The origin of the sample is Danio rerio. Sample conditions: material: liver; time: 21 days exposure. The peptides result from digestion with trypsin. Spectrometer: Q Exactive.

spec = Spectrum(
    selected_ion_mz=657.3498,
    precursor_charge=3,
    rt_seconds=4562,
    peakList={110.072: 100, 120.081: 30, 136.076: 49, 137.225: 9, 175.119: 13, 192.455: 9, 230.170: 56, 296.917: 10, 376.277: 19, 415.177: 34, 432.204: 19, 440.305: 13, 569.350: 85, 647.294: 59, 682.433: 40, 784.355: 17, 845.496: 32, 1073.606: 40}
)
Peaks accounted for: immonium H = 110.072, immonium Y = 136.076, y1 = 175.119, cleaved tag = 230.170, y3-NH3 = 415.177, y3 = 432.204, b2 = 440.305, b3 = 569.350, y5 = 647.294, b4 = 682.433, y6 = 784.355, b5 = 845.496, b7 = 1073.606
Proposed peptide: (+229.16)-PLELYLDLHSQPC(+57.02)R
Match confidence: 0.99
Competing matches: -
Modified residues: a TMT 6/10/11-plex tag on the N-terminus and carbamidomethylation on C13
Monoisotopic mass: 1969.0294 Da
Precursor mass error: -0.9 ppm
Explained intensity: 88%
Protein: glutathione transferase (gstt1a, E7EZ94)
Position in protein: 2-15
Taxon: Danio rerio
Measured neutral mass: 1969.028 Da
Residues whose order the peaks leave open: P1-L2, L6-D7, S10-Q11, P12-C13